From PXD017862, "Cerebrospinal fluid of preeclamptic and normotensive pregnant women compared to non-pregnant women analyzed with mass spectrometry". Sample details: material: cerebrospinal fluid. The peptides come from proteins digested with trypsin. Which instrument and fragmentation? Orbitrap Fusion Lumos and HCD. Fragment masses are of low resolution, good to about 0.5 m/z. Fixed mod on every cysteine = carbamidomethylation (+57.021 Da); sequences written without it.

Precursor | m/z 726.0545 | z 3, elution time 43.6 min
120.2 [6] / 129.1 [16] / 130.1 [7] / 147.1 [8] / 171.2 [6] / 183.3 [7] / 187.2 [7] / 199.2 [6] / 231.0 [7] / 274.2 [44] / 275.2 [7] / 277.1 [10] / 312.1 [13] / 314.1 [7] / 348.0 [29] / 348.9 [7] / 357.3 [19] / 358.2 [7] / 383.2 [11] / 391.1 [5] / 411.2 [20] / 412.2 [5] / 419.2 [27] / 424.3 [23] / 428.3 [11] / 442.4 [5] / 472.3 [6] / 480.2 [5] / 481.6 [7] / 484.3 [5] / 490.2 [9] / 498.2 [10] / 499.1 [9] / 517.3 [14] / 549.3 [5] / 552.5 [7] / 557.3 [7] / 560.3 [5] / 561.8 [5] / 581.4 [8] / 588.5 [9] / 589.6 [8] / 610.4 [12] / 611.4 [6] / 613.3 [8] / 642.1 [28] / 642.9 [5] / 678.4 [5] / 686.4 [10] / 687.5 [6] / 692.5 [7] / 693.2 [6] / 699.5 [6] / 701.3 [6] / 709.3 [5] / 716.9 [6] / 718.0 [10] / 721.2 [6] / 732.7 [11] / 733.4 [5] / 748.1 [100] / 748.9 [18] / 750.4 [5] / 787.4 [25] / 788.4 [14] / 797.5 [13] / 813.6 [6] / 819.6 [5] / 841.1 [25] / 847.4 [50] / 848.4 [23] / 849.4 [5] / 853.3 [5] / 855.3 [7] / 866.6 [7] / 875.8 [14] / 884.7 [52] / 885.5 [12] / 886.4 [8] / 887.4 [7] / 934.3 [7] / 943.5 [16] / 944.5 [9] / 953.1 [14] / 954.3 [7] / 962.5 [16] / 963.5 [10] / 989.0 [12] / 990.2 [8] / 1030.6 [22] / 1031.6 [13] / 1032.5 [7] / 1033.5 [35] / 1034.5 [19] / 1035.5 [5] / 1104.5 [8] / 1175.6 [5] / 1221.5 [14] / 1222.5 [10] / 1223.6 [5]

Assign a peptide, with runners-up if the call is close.
#1 ITKVFSNGADLSGVTEEAPLK (98%)

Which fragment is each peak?
F immonium (120.2), y1-H2O (129.1), y1 (147.1), a2 (187.2), y3 (357.3), y4-NH3 (411.2), y4-NH3 iso1 (412.2), b4-H2O or b8^2 (424.3), y4 (428.3), b4 (442.4), y9^2 (472.3), b10^2 (517.3), y5 (557.3), y6 (686.4), y6 iso1 (687.5), y7 (787.4), y7 iso1 (788.4), b8 (847.4), b8 iso1 (848.4), y9 (943.5), y9 iso1 (944.5), y10 (1030.6), y10 iso1 (1031.6), b10 (1033.5), b10 iso1 (1034.5)

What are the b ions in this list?
b4, b8 and b10.

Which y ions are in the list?
y1, y3, y4, y5, y6, y7, y9 and y10.

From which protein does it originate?
Alpha-1-antitrypsin (SERPINA1, P01009), residues 332 to 352.

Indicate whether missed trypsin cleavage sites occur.
The peptide has 1, after K3.